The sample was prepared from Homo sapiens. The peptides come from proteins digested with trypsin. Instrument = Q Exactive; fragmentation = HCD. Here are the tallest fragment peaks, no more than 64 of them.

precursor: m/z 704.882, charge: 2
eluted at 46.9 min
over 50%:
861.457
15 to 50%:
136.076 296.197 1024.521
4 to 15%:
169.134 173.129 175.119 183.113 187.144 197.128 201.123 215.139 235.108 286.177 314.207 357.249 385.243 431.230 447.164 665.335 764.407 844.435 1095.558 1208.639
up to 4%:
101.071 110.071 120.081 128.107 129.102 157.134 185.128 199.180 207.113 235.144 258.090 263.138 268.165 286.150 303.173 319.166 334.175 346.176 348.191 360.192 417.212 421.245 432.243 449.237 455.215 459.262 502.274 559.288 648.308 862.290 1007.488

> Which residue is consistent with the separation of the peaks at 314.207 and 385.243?
The two peaks differ by 71.036; this matches alanine (A), residue mass 71.037.

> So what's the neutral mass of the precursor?
Evaluating 2 × (m/z − 1.00728) gives 1407.749 Da.

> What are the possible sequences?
{"VTLAYPVYAQQR": 0.99}

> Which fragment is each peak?
y1 +R (175.119); y2 +Q (303.173); y3 +Q (431.230); y4 +A (502.274); y5 +Y (665.335); y6 +V (764.407); y7 +P (861.457); y8 +Y (1024.521); y9 +A (1095.558); y10 +L (1208.639); b2 +VT (201.123); b3 +L (314.207); b4 +A (385.243); y2-NH3 (286.150); y5-NH3 (648.308); y7-NH3 (844.435); y8-NH3 (1007.488); b2-H2O (183.113); b3-H2O (296.197); a2 (173.129); a4 (357.249); int(LA-CO) (157.134); int(PV-CO) (169.134); int(LA) (185.128); int(TL-CO) (187.144); int(PV) (197.128); int(AY-CO) (207.113); int(TL) (215.139); int(AY) (235.108); int(VY-CO) (235.144); int(VY) (263.138); int(TLA-H2O) (268.165); int(TLA) (286.177); int(VYA) (334.175); int(LAY) (348.191); int(YPV) (360.192); int(TLAY) (449.237); int(PVYAQ) (559.288); imm. Q (101.071); imm. Y (136.076)

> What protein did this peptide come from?
Phosphatidylinositol 3-kinase regulatory subunit alpha (PIK3R1, P27986), residues 712 to 723.

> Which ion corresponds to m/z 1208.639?
What appears at m/z 1208.639 is y10, namely the last 10 residues (LAYPVYAQQR), charge 1+.

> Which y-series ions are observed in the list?
y1, y2, y3, y4, y5, y6, y7, y8, y9 and y10.

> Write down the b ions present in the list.
b2, b3 and b4.